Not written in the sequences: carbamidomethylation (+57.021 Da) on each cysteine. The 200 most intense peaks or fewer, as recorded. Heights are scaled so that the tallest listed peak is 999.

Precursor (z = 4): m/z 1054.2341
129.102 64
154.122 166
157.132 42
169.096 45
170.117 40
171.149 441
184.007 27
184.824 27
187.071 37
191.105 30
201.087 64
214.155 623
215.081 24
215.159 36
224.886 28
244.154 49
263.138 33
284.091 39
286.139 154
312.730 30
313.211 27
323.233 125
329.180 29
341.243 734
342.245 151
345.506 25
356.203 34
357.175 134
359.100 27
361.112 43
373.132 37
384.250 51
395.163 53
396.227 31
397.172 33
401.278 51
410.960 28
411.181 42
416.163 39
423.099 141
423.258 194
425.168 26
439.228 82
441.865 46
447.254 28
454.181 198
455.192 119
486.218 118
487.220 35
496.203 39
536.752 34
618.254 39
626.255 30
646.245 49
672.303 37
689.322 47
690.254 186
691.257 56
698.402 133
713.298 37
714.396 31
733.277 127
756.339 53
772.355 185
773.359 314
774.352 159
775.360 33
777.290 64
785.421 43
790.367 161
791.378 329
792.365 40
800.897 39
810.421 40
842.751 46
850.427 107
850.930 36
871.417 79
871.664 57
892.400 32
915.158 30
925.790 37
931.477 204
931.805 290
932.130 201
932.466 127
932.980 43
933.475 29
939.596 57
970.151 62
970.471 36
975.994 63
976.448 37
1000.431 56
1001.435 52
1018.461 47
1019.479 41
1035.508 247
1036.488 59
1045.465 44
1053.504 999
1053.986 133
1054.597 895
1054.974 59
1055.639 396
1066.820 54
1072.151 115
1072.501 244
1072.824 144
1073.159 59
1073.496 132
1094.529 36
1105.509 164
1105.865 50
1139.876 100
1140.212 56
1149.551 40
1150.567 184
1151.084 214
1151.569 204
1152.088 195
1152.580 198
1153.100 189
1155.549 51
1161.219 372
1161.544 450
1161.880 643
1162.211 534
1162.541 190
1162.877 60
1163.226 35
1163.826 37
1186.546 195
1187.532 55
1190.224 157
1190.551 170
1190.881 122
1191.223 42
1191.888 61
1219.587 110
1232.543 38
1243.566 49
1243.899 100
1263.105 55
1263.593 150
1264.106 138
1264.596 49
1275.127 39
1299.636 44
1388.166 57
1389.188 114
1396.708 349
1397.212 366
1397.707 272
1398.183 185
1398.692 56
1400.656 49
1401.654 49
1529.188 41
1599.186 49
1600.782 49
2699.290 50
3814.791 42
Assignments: y6 714.396 | y7 +A 785.421 | y10 +GDD 1072.501 | y10++ 536.752 | y11 +N 1186.546 | y12 +I 1299.636 | y13 +T 1400.656 | y15 +TV 1600.782 | y15++ 800.897 | y16++ +V 850.427 | y22++ 1219.587 | y23++ +S 1263.105 | y26++ +PGL 1396.708 | y26+++ 931.477 | y29+++ +CM(ox)D 1072.151 | y32+++ +PAV 1161.219 | y33+++ +S 1190.224 | y34+++ +C 1243.566 | b3 +GDI 286.139 | b4 +A 357.175 | b5 +E 486.218 | b6 +C 646.245 | b7 +S 733.277 | b10 +PAV 1000.431 | y1-H2O 129.102 | y26-NH3++ 1388.166 | a4 329.180 | a6 618.254 | internal AEC 361.112 | internal CM(ox)D 423.099 | internal PAVCM(ox)D 690.254 | b5 13C 487.220 | internal PAVCM(ox)D 13C 691.257 | y16++ 13C 850.930 | y26+++ 13C 931.805 | b10 13C 1001.435 | y10 13C 1073.496 | y32+++ 13C 1161.544 | y32+++ 13C2 1161.880 | y32+++ 13C3 1162.211 | y33+++ 13C 1190.551 | y33+++ 13C2 1190.881 | y33+++ 13C3 1191.223 | y34+++ 13C 1243.899 | y26++ 13C 1397.212 | y26++ 13C2 1397.707 | y13 13C 1401.654
Interpretation: GDIAECSPAVCM(ox)DPGLSNCTIHIVTVTINGDDAENARPK, 90%
Mods: oxidation on M12; Chemical formula: C172H281N51O64S4; Source protein: ADP-sugar pyrophosphatase (NUDT5, Q9UKK9); Residues: 121-159; Species: Homo sapiens; Measured neutral mass: 4212.907 Da; Stretches of unproven order: G1-I3, P8-V10, C11-D13, P14-L16, N18-I23, T25-V26, G30-D32, E34-K39

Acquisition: Derived from Homo sapiens. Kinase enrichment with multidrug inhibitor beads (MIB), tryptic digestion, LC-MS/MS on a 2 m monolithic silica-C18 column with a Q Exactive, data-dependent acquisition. The sample: extract: multidrug inhibitor bead kinase enrichment; method: 2 m monolithic silica-C18 column, Q Exactive. Cleaved with trypsin. Fragmentation used: HCD.